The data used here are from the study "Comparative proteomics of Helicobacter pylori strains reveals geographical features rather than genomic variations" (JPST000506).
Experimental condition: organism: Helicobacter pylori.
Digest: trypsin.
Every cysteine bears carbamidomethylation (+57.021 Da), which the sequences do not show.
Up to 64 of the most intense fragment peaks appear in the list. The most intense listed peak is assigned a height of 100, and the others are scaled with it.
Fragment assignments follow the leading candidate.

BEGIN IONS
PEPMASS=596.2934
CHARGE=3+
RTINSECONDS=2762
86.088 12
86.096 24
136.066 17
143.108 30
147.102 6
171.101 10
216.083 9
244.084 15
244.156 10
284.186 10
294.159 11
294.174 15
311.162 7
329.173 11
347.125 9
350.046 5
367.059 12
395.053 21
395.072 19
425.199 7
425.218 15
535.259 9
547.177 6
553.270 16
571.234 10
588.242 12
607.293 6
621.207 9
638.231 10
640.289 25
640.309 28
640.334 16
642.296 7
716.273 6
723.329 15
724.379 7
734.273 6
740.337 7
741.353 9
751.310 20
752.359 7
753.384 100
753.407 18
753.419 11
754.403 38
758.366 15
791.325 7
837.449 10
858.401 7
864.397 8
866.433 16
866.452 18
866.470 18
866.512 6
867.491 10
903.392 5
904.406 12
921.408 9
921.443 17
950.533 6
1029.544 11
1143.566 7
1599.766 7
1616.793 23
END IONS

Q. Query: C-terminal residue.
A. K, that is, lysine.

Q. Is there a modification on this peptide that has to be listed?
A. Yes. To be listed: deamidation on N4.

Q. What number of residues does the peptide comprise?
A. Length: 16 residues.

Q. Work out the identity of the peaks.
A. 425.218 = y3, 553.270 = y4, 640.309 = y5, 753.407 = y6, 866.470 = y7, 1029.544 = y8, 1143.566 = y9, 752.359 = y13(2+), 1616.793 = y14, 758.366 = b8, 921.443 = b9, 607.293 = y10-17(2+), 1599.766 = y14-17, 741.353 = b8-17, 904.406 = b9-17, 86.096 = imm. L/I

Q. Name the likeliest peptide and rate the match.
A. GILN[Deamidated]GTSNYILSQMFK
Est. probability: 85%
Lower-ranked matches: none close

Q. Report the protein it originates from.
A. Homoserine dehydrogenase (hom, P56429, Helicobacter pylori), residues 152 to 167.

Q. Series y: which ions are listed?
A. y3, y4, y5, y6, y7, y8, y9, y13 and y14.

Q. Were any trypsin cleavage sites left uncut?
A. The peptide contains none.